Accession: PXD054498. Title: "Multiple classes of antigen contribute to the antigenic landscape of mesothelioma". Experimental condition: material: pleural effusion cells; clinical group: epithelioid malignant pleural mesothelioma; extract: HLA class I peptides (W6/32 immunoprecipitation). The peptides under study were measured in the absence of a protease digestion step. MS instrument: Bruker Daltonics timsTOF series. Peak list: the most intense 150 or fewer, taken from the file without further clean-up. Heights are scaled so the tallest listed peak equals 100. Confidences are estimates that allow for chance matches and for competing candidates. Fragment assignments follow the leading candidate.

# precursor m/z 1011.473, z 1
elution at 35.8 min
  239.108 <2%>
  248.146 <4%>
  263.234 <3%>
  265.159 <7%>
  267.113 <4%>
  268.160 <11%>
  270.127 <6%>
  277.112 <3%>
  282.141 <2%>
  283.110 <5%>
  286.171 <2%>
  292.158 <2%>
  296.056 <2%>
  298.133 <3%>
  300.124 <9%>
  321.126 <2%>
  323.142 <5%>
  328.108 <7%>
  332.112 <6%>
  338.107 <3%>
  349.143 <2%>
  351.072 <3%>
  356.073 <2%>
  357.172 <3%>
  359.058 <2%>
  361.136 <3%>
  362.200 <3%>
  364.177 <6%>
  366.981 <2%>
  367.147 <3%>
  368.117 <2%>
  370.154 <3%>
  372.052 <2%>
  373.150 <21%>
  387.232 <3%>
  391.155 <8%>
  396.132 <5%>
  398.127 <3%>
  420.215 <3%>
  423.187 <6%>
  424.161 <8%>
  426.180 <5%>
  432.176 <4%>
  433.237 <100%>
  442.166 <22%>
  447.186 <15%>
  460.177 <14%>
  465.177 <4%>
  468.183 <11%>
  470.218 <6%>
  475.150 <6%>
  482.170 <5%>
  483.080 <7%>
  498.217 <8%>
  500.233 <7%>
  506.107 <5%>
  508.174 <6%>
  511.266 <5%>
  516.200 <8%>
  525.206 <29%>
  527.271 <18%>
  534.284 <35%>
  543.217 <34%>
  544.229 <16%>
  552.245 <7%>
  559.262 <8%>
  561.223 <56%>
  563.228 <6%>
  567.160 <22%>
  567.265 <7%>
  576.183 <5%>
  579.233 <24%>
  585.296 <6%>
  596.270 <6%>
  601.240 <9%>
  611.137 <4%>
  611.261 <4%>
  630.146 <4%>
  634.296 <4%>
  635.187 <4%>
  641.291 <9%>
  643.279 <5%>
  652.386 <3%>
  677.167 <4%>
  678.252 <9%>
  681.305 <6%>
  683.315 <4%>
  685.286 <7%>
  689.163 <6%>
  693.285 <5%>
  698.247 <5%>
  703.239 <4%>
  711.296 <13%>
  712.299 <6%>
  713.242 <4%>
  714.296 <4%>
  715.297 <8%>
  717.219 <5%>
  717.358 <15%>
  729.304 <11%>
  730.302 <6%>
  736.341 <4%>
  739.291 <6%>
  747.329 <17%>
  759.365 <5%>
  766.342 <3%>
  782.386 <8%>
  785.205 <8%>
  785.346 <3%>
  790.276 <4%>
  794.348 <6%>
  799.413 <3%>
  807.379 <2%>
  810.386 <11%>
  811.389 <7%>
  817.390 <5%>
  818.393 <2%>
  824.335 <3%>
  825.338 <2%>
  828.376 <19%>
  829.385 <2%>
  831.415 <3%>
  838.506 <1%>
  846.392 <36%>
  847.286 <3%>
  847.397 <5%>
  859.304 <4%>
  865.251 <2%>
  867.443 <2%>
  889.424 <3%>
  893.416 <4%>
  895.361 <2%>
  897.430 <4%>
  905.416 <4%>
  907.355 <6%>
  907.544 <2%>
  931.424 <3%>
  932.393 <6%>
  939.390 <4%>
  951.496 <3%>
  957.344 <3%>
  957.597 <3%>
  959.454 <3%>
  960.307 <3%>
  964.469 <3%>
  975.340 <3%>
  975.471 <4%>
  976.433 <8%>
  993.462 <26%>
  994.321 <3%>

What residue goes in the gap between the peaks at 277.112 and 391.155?
It works out to 114.043, which fits asparagine (N) (residue mass 114.043).

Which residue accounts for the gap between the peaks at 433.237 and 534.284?
Observed difference: 101.047. Matching residue: threonine (T). Residue mass: 101.048.

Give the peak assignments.
433.237 y4+, 534.284 y5+ +T, 277.112 b2+ +EF, 391.155 b3+ +N, 579.233 b5+ +ST, 747.329 b7+ +PA, 846.392 b8+ +V, 717.358 y7-H2O+, 460.177 b4-H2O+, 561.223 b5-H2O+, 729.304 b7-H2O+, 828.376 b8-H2O+, 818.393 a8+, 993.462 precursor-H2O+, 268.160 internal-PAV, 349.143 internal-FNS, 357.172 internal-STPA, 730.302 b7-H2O+ isotope, 829.385 b8-H2O+ isotope, 847.397 b8+ isotope

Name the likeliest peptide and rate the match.
EFNSTPAVF
Conf.: high

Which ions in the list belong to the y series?
y4 and y5.

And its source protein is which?
Nardilysin (NRDC, O43847), residues 783 to 791.

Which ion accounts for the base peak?
Peak m/z 433.237 -> y4+: the last 4 residues (PAVF), charge 1+.

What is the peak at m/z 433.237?
What appears at m/z 433.237 is y4+, namely the last 4 residues (PAVF), charge 1+.